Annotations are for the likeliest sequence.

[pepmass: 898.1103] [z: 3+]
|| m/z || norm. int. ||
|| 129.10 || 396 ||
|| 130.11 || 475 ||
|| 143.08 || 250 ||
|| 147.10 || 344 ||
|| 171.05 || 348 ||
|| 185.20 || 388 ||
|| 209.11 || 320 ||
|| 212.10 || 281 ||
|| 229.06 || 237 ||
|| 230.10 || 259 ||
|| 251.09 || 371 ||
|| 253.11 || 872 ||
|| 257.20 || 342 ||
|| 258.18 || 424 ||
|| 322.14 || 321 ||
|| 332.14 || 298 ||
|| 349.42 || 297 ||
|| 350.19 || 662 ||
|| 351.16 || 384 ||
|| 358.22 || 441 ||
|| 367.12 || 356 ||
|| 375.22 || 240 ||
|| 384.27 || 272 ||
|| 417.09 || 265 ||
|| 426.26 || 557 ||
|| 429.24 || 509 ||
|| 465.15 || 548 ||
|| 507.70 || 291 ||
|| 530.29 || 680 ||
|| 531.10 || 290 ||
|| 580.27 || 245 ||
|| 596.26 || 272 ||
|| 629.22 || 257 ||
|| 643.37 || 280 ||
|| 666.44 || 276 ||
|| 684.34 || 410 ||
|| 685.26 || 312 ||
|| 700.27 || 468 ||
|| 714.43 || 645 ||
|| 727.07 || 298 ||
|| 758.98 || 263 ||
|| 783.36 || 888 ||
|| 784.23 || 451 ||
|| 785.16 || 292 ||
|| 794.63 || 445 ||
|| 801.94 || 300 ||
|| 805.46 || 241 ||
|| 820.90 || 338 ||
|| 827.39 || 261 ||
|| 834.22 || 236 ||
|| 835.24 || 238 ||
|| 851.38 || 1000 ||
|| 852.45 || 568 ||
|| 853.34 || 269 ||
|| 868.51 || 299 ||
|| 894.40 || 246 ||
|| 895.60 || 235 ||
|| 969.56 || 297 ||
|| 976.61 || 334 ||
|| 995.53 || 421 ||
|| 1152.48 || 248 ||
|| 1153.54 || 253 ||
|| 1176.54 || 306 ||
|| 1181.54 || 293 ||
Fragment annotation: no assignments
Sequences that fit: no peptide assigned

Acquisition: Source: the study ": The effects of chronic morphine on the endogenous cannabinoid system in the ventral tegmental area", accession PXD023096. The sample is from Rattus norvegicus. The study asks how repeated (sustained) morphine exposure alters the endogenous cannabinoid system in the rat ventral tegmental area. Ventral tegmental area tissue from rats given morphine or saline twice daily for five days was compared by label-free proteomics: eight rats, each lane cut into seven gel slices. Sample conditions: strain: Sprague Dawley; material: ventral tegmental area tissue; extract: RIPA lysate, SDS-PAGE in-gel trypsin digest. Instrument of acquisition: Orbitrap Fusion Lumos. Fragment tolerance: 0.5 m/z.